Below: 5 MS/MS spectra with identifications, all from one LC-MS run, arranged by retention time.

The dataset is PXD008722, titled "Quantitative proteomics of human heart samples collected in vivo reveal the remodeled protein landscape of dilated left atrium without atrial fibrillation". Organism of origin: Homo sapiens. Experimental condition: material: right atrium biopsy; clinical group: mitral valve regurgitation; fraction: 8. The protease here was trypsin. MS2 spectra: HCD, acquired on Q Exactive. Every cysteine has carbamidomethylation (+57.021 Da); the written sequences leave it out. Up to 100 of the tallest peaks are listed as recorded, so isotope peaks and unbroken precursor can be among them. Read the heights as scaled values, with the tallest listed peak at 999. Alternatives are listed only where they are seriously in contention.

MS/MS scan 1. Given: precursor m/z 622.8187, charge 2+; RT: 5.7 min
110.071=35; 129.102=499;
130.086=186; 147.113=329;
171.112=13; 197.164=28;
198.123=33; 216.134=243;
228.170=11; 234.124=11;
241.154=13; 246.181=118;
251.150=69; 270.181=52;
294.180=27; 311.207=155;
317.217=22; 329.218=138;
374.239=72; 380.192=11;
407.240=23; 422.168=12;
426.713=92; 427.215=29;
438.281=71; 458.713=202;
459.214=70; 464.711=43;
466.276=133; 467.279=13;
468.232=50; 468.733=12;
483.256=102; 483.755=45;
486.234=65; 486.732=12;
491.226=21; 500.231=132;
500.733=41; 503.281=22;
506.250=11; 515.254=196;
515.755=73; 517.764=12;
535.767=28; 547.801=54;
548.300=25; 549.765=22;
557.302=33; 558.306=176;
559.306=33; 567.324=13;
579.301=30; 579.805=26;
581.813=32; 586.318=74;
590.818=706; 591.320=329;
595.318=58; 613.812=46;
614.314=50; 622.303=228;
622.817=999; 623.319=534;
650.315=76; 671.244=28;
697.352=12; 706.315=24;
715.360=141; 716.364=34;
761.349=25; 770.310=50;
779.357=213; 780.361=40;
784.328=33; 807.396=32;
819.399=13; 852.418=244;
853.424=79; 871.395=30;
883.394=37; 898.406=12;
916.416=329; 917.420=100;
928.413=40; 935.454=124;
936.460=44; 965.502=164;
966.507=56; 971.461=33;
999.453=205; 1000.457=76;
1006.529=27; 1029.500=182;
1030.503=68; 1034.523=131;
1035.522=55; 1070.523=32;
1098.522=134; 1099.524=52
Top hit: SKLHEM[Oxidation]EGAVK (prob. 99%)
Interpreted peaks: 110.071 [imm(H)] | 129.102 [y1-H2O] | 130.086 [y1-NH3] | 147.113 [y1] | 171.112 [AV internal] | 198.123 [b2-H2O] | 216.134 [b2] | 228.170 [y2-H2O] | 246.181 [y2] | 251.150 [LH internal] | 311.207 [b3-H2O] | 317.217 [y3] | 329.218 [b3] | 374.239 [y4] | 380.192 [LHE internal] | 426.713 [y8-CH4SO 2+] | 427.215 [y8-CH4SO 2+ isotope] | 438.281 [a4] | 458.713 [y8 2+] | 459.214 [y8 2+ isotope] | 464.711 [b8 2+] | 466.276 [b4] | 467.279 [b4 isotope] | 483.256 [y9-CH4SO 2+] | 483.755 [y9-CH4SO 2+ isotope] | 491.226 [b9-H2O 2+] | 500.231 [b9 2+] | 500.733 [b9 2+ isotope] | 503.281 [y5] | 506.250 [y9-H2O 2+] | 515.254 [y9 2+] | 515.755 [y9 2+ isotope] | 549.765 [b10 2+] | 567.324 [a5] | 579.301 [y10 2+] | 579.805 [y10 2+ isotope] | 586.318 [y6-CH4SO] | 590.818 [parent-CH4SO 2+] | 591.320 [parent-CH4SO 2+ isotope] | 595.318 [b5] | 613.812 [parent-H2O 2+] | 614.314 [parent-H2O 2+ isotope] | 622.817 [parent 2+] | 623.319 [parent 2+ isotope] | 650.315 [y6] | 715.360 [y7-CH4SO] | 716.364 [y7-CH4SO isotope] | 761.349 [y7-H2O] | 779.357 [y7] | 780.361 [y7 isotope] | 807.396 [b7-CH4SO] | 852.418 [y8-CH4SO] | 853.424 [y8-CH4SO isotope] | 871.395 [b7] | 898.406 [y8-H2O] | 916.416 [y8] | 917.420 [y8 isotope] | 928.413 [b8] | 935.454 [b9-CH4SO] | 936.460 [b9-CH4SO isotope] | 965.502 [y9-CH4SO] | 966.507 [y9-CH4SO isotope] | 971.461 [a9] | 999.453 [b9] | 1000.457 [b9 isotope] | 1029.500 [y9] | 1030.503 [y9 isotope] | 1034.523 [b10-CH4SO] | 1035.522 [b10-CH4SO isotope] | 1070.523 [a10] | 1098.522 [b10] | 1099.524 [b10 isotope]

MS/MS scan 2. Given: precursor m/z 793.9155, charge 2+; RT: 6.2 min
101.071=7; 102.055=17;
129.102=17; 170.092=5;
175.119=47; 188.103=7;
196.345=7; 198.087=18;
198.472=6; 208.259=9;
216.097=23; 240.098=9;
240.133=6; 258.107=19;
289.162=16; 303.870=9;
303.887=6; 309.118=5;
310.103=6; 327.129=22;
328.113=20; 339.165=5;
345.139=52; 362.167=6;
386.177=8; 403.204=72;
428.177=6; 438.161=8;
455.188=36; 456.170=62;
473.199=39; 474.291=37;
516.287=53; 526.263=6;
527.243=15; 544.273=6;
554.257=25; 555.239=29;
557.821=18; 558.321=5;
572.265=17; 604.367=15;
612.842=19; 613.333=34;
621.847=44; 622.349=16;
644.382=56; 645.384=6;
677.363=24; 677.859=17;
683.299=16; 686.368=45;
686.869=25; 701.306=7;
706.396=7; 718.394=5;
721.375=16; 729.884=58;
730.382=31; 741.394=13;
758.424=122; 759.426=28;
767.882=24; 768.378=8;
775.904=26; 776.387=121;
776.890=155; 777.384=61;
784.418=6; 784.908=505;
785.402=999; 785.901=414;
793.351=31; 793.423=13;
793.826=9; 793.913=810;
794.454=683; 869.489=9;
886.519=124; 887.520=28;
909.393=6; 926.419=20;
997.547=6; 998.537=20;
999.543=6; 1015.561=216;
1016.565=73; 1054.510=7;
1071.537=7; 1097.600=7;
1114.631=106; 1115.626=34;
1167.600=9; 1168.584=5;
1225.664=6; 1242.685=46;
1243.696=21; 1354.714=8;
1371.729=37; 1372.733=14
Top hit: QSEQVEKNKINNR (prob. 99%)
Interpreted peaks: 101.071 [a1] | 102.055 [imm(E)] | 175.119 [y1] | 188.103 [a2] | 198.087 [b2-H2O] | 216.097 [b2] | 240.098 [EQ-H2O internal] | 258.107 [EQ internal] | 289.162 [y2] | 327.129 [b3-H2O] | 328.113 [b3-NH3] | 345.139 [b3] | 386.177 [y3-NH3] | 403.204 [y3] | 455.188 [b4-H2O] | 456.170 [b4-NH3] | 473.199 [b4] | 516.287 [y4] | 544.273 [a5] | 554.257 [b5-H2O] | 555.239 [b5-NH3] | 557.821 [y9 2+] | 558.321 [y9 2+ isotope] | 572.265 [b5] | 612.842 [y10-H2O 2+] | 613.333 [y10-NH3 2+] | 621.847 [y10 2+] | 622.349 [y10 2+ isotope] | 644.382 [y5] | 645.384 [y5 isotope] | 677.363 [y11-H2O 2+] | 677.859 [y11-H2O 2+ isotope] | 683.299 [b6-H2O] | 686.368 [y11 2+] | 686.869 [y11 2+ isotope] | 701.306 [b6] | 721.375 [y12-NH3 2+] | 729.884 [y12 2+] | 730.382 [y12 2+ isotope] | 741.394 [y6-NH3] | 758.424 [y6] | 759.426 [y6 isotope] | 784.908 [parent-H2O 2+] | 785.402 [parent-NH3 2+] | 785.901 [parent-NH3 2+ isotope] | 793.913 [parent 2+] | 869.489 [y7-NH3] | 886.519 [y7] | 887.520 [y7 isotope] | 926.419 [b8-NH3] | 997.547 [y8-H2O] | 998.537 [y8-NH3] | 999.543 [y8-NH3 isotope] | 1015.561 [y8] | 1016.565 [y8 isotope] | 1054.510 [b9-NH3] | 1071.537 [b9] | 1097.600 [y9-NH3] | 1114.631 [y9] | 1115.626 [y9 isotope] | 1167.600 [b10-NH3] | 1225.664 [y10-NH3] | 1242.685 [y10] | 1243.696 [y10 isotope] | 1354.714 [y11-NH3] | 1371.729 [y11] | 1372.733 [y11 isotope]

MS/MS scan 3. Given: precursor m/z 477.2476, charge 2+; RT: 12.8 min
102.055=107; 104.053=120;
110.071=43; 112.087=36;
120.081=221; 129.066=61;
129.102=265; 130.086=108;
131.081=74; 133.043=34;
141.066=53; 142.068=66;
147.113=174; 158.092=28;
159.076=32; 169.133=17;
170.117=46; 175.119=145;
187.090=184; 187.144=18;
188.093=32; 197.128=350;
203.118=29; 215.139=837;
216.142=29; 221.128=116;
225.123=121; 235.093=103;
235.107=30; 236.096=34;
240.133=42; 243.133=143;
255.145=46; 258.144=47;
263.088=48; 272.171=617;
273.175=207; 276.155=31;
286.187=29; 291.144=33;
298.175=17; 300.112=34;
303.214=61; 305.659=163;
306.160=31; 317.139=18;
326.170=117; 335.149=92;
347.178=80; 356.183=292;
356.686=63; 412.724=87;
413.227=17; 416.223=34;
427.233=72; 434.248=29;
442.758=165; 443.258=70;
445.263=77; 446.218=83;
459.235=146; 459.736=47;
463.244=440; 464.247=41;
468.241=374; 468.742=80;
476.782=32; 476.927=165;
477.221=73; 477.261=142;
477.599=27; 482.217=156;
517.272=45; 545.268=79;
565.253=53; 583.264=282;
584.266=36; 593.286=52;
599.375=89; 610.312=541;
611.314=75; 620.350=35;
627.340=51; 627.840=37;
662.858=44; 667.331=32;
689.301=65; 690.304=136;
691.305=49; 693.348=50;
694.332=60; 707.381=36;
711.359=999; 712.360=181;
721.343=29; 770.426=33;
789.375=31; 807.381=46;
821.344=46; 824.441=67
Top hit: ELTFCRK (prob. 99%)
Interpreted peaks: 102.055 [a1] | 112.087 [imm(R-NH3)] | 120.081 [imm(F)] | 129.102 [y1-H2O] | 130.086 [y1-NH3] | 133.043 [imm(C(cam))] | 147.113 [y1] | 215.139 [a2] | 216.142 [a2 isotope] | 225.123 [b2-H2O] | 243.133 [b2] | 286.187 [y2-NH3] | 303.214 [y2] | 305.659 [y4 2+] | 306.160 [y4 2+ isotope] | 317.139 [CR internal] | 326.170 [b3-H2O] | 347.178 [y5-H2O 2+] | 356.183 [y5 2+] | 356.686 [y5 2+ isotope] | 412.724 [y6 2+] | 413.227 [y6 2+ isotope] | 446.218 [y3-NH3] | 463.244 [y3] | 464.247 [y3 isotope] | 468.241 [parent-H2O 2+] | 468.742 [parent-H2O 2+ isotope] | 565.253 [TFCR internal] | 593.286 [y4-NH3] | 610.312 [y4] | 611.314 [y4 isotope] | 693.348 [y5-H2O] | 694.332 [y5-NH3] | 711.359 [y5] | 712.360 [y5 isotope] | 789.375 [b6-H2O] | 807.381 [b6] | 824.441 [y6]

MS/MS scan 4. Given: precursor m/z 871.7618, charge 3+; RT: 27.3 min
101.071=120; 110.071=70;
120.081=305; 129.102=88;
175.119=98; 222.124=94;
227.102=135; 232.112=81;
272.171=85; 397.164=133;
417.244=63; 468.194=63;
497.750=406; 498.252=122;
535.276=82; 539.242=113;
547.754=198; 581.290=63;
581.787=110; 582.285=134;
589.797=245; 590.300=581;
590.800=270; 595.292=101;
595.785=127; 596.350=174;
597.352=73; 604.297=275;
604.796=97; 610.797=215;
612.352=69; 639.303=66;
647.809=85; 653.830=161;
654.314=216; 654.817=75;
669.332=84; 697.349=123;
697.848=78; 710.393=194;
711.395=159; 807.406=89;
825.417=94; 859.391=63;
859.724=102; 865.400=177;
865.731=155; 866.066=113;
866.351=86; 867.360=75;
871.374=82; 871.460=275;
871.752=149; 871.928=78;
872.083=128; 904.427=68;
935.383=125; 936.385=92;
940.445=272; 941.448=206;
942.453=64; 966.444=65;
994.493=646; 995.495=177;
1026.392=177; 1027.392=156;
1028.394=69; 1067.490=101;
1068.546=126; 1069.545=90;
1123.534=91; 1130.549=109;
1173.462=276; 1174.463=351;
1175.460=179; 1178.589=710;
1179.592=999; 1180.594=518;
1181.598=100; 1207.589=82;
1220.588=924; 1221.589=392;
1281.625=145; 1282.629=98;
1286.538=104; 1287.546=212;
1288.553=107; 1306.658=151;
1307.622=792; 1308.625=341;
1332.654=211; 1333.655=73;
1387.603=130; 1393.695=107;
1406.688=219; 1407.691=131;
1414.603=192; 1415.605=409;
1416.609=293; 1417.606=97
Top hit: CVHGKGPTEQLVSPEPEVHDIER (prob. 99%)
Interpreted peaks: 101.071 [imm(Q)] | 110.071 [imm(H)] | 175.119 [y1] | 227.102 [PE internal] | 232.112 [a2] | 397.164 [b3] | 417.244 [y3] | 497.750 [y8 2+] | 498.252 [y8 2+ isotope] | 539.242 [b10-NH3 2+] | 547.754 [b10 2+] | 582.285 [b5] | 595.292 [b11-H2O 2+] | 595.785 [b11-NH3 2+] | 604.297 [b11 2+] | 604.796 [b11 2+ isotope] | 610.797 [y10 2+] | 639.303 [b6] | 653.830 [b12 2+] | 654.314 [y11 2+] | 654.817 [y11 2+ isotope] | 669.332 [y5] | 697.349 [b13 2+] | 697.848 [b13 2+ isotope] | 966.444 [b9] | 994.493 [y8] | 995.495 [y8 isotope] | 1123.534 [y9] | 1179.592 [a11] | 1180.594 [a11 isotope] | 1181.598 [a11 2nd isotope] | 1207.589 [b11] | 1220.588 [y10] | 1221.589 [y10 isotope] | 1306.658 [b12] | 1307.622 [y11] | 1308.625 [y11 isotope] | 1393.695 [b13] | 1406.688 [y12] | 1407.691 [y12 isotope]

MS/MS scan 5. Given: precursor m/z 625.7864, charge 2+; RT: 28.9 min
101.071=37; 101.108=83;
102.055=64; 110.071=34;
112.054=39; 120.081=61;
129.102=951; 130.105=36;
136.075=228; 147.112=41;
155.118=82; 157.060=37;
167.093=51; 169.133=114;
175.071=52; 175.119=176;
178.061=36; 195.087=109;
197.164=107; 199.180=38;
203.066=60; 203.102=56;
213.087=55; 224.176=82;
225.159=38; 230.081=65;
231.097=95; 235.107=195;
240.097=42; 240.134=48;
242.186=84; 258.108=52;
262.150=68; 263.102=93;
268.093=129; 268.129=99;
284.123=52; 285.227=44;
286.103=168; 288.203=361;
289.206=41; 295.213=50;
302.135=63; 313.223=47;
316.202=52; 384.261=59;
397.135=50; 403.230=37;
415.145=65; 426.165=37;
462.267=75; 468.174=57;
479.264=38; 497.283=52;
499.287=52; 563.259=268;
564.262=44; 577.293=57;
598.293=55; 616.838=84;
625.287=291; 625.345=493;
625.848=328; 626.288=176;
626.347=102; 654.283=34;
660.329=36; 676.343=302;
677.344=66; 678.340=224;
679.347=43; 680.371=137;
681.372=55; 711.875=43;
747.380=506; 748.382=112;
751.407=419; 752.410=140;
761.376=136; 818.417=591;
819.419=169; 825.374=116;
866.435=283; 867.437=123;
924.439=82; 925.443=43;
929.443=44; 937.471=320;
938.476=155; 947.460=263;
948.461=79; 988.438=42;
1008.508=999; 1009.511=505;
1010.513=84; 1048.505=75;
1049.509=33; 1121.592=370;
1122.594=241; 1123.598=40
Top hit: DSTEAAICDIR (prob. 99%)
Interpreted peaks: 102.055 [imm(E)] | 175.071 [a2] | 175.119 [y1] | 203.066 [b2] | 284.123 [TEA-H2O internal] | 286.103 [b3-H2O] | 288.203 [y2] | 289.206 [y2 isotope] | 302.135 [TEA internal] | 403.230 [y3] | 415.145 [b4-H2O] | 563.259 [y4] | 564.262 [y4 isotope] | 676.343 [y5] | 677.344 [y5 isotope] | 747.380 [y6] | 748.382 [y6 isotope] | 818.417 [y7] | 819.419 [y7 isotope] | 929.443 [y8-H2O] | 947.460 [y8] | 948.461 [y8 isotope] | 1048.505 [y9] | 1049.509 [y9 isotope]